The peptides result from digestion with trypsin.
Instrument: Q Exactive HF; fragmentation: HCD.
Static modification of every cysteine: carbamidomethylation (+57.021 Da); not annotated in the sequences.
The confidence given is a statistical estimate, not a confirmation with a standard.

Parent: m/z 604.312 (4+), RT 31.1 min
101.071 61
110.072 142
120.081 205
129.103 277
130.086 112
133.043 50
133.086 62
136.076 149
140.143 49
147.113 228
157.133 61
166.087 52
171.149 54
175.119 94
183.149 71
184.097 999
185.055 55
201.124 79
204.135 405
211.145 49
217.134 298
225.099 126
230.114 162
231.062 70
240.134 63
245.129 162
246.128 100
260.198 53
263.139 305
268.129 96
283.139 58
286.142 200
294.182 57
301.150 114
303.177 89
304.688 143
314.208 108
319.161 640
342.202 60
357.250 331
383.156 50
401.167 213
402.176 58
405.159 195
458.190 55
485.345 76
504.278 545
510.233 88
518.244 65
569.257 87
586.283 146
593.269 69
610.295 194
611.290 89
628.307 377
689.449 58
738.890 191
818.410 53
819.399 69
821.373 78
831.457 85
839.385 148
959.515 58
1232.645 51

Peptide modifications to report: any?
Yes, the peptide bears succinylation on K7.

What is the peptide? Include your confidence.
HSIGDTK[Succinyl]VPFCLQSCVKPLK
Probability: 99%

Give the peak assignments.
y1 +K	147.11
y2 +L	260.20
y3 +P	357.25
y4 +K	485.35
y10	1232.65
y12++ +PF	738.89
b2 +HS	225.10
b5 +IGD	510.23
b7 +TK[Succinyl]	839.39
y1-H2O	129.10
y1-NH3	130.09
b6-H2O	593.27
b7-H2O	821.37
IGD internal	286.14
PFC internal	405.16
PFCL internal	518.24
immonium Q	101.07
immonium H	110.07
immonium F	120.08
immonium C(cam)	133.04

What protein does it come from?
Glutaminase kidney isoform, mitochondrial (Gls, D3Z7P3), residues 278 to 297.

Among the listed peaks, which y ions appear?
y1, y2, y3, y4, y10 and y12.

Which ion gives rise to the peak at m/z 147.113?
m/z 147.113 is due to y1, that is, the last residue (K), charge 1+.

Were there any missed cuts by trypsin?
None present.